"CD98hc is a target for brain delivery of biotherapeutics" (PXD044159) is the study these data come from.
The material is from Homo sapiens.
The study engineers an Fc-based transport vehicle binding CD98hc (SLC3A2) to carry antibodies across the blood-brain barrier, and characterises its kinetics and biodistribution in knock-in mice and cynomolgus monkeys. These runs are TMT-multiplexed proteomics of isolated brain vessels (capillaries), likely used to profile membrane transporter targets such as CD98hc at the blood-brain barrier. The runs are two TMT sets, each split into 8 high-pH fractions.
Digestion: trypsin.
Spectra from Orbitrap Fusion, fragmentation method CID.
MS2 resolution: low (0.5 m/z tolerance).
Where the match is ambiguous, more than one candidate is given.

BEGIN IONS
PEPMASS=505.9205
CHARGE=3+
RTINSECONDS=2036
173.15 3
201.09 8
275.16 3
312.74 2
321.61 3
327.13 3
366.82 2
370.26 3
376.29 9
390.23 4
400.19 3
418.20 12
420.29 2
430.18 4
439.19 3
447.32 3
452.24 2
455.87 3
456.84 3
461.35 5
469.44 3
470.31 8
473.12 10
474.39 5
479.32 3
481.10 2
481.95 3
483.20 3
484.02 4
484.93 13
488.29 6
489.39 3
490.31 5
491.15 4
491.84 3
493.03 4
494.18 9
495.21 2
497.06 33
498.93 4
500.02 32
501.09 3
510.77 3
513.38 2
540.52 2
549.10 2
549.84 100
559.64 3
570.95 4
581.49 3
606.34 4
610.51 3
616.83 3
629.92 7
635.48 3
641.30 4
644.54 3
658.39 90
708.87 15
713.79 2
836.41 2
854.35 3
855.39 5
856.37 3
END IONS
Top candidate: VTGC[Carbamidomethyl]PPFDEHK[TMT6plex] - very strong, 99%
Formula: C64[13C]4H103N16[15N]O20S
Calculated monoisotopic mass: 1514.7391 Da
Precursor mass error: +0.4 ppm
Bonds covered: 5 of 10
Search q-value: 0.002
Protein's organism: Homo sapiens
Order taken from the database: G3-C4, P5-E9
Peak assignments:
ion	m/z
a2	173.15
b2	201.09
y1	376.29
b4	418.20
y10³⁺	473.12
p-H2O³⁺	500.02
y2	513.38
y7²⁺	549.84
y9²⁺	658.39
y10²⁺	708.87